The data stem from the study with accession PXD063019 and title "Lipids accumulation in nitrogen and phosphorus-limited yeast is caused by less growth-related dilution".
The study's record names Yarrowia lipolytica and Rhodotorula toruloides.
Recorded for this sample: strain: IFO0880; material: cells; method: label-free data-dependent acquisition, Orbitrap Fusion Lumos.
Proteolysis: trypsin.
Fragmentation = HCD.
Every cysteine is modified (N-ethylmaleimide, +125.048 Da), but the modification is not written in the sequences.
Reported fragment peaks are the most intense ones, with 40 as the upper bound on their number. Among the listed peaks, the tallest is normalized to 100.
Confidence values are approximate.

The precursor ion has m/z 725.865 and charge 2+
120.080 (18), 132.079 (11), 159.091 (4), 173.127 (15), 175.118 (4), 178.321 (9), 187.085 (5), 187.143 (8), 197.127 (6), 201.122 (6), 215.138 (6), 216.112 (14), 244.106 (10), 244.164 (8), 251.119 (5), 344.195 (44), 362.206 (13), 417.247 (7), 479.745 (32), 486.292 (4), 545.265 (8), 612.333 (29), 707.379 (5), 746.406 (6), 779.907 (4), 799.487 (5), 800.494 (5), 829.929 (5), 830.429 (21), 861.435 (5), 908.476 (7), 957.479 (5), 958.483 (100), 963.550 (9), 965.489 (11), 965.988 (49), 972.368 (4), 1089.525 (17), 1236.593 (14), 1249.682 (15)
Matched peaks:
- y7, 746.406
- y8 +D, 861.435
- y9 +P, 958.483
- y9++, 479.745
- y10 +M, 1089.525
- y10++, 545.265
- y11 +F, 1236.593
- b2 +LT, 215.138
- b3 +F, 362.206
- b2-H2O, 197.127
- b3-H2O, 344.195
- a2, 187.143
- imm(F), 120.080
Peptide candidates:
1. LTFMPDQGSVEVK | 90%
Modified residues: none | Elemental formula: C64H103N15O21S | Theoretical neutral mass: 1449.7174 Da | Explained intensity: 50% | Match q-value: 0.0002 | Stretches of unproven order: L1-T2, Q7-K13